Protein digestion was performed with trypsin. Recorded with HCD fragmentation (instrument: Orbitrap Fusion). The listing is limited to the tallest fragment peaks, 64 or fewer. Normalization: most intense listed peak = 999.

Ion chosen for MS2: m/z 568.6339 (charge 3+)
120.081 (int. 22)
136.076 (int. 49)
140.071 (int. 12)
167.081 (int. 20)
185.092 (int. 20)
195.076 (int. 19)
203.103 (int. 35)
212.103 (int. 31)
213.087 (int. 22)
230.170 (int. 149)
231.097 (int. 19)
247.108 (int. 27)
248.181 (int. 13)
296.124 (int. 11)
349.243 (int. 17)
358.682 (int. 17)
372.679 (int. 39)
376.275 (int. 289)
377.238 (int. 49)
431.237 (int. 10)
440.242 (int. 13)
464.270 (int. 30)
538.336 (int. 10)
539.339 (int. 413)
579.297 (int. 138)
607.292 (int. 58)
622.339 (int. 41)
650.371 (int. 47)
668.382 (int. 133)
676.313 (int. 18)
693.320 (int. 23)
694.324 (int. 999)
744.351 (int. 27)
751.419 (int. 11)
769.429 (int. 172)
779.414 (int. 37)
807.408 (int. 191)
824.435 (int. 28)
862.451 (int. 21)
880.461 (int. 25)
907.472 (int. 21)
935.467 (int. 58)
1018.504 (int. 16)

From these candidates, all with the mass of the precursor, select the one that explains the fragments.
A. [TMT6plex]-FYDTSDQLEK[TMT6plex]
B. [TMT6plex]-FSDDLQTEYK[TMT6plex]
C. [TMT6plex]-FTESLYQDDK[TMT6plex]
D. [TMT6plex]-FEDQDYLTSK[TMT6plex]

It's B: [TMT6plex]-FSDDLQTEYK[TMT6plex]. Tally of matched b and y ions: 2 for A, 10 for B, 2 for C and 2 for D.

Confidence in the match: secure, 99%
Ions assigned:
* 694.324 = b4
* 539.339 = y2
* 376.275 = y1
* 807.408 = b5
* 769.429 = y4
* 230.170 = tag ion
* 579.297 = b3
* 668.382 = y3
* 935.467 = b6
* 377.238 = b1
* 136.076 = imm. Y
* 650.371 = y3-H2O
* 779.414 = a5
* 203.103 = internal-TE-CO
* 464.270 = b2
* 880.461 = y5-NH3
* 213.087 = internal-TE-H2O
* 120.081 = imm. F
* 907.472 = a6
* 231.097 = internal-TE
* 676.313 = b4-H2O
* 349.243 = a1
* 1018.504 = b7-H2O
* 440.242 = y5-H2O++
* 751.419 = y4-H2O